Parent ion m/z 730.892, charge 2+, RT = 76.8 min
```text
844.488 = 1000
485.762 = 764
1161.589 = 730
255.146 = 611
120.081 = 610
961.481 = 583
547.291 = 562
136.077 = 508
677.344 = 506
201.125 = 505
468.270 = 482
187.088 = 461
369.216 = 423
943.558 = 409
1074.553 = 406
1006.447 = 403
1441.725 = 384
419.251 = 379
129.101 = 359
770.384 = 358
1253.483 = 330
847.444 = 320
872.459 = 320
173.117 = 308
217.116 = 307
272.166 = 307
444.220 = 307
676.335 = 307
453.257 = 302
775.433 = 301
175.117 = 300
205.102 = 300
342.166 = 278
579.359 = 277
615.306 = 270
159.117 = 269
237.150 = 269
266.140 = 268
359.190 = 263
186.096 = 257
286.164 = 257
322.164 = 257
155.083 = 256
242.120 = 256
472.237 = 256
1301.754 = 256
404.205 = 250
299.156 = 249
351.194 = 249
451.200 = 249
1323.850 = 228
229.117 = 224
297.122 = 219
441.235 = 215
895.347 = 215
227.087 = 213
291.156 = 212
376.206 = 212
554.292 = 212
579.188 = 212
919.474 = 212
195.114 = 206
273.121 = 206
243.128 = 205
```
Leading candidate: VSISLDAVEGAFPR (90%)
PTMs: none; Molecular formula: C65H105N17O21; Matched intensity: 23%; Source protein: Uncharacterized protein (Cgl2683, Q8NM95); Order taken from the database: V1-I3, D6-V8, G10-F12
Peaks accounted for:
```text
844.488 = 1000 [n/a]
485.762 = 764 [n/a]
1161.589 = 730 [y11]
255.146 = 611 [y2-NH3]
120.081 = 610 [imm F]
961.481 = 583 [y9]
547.291 = 562 [y5]
136.077 = 508 [n/a]
677.344 = 506 [n/a]
201.125 = 505 [n/a]
468.270 = 482 [n/a]
187.088 = 461 [n/a]
369.216 = 423 [b4-H2O]
943.558 = 409 [n/a]
1074.553 = 406 [y10]
1006.447 = 403 [n/a]
1441.725 = 384 [n/a]
419.251 = 379 [n/a]
129.101 = 359 [n/a]
770.384 = 358 [n/a]
1253.483 = 330 [n/a]
847.444 = 320 [n/a]
872.459 = 320 [n/a]
173.117 = 308 [n/a]
217.116 = 307 [n/a]
272.166 = 307 [y2]
444.220 = 307 [n/a]
676.335 = 307 [y6]
453.257 = 302 [n/a]
775.433 = 301 [n/a]
175.117 = 300 [y1]
205.102 = 300 [n/a]
342.166 = 278 [n/a]
579.359 = 277 [n/a]
615.306 = 270 [n/a]
159.117 = 269 [n/a]
237.150 = 269 [n/a]
266.140 = 268 [n/a]
359.190 = 263 [n/a]
186.096 = 257 [n/a]
286.164 = 257 [n/a]
322.164 = 257 [n/a]
155.083 = 256 [n/a]
242.120 = 256 [n/a]
472.237 = 256 [y9-H2O++]
1301.754 = 256 [n/a]
404.205 = 250 [n/a]
299.156 = 249 [n/a]
351.194 = 249 [n/a]
451.200 = 249 [n/a]
1323.850 = 228 [n/a]
229.117 = 224 [n/a]
297.122 = 219 [n/a]
441.235 = 215 [n/a]
895.347 = 215 [n/a]
227.087 = 213 [n/a]
291.156 = 212 [n/a]
376.206 = 212 [n/a]
554.292 = 212 [n/a]
579.188 = 212 [n/a]
919.474 = 212 [n/a]
195.114 = 206 [n/a]
273.121 = 206 [n/a]
243.128 = 205 [n/a]
```

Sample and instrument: Organism: Corynebacterium glutamicum ATCC 13032. Conditions of this sample: strain: ATCC 13032; genotype: wild type; material: cells; medium: glucose minimal medium; time: late exponential phase; treatment: regular iron; dose: 36 µM iron. The protein sample was treated with trypsin for digestion. Mass spectrometer: TripleTOF 6600.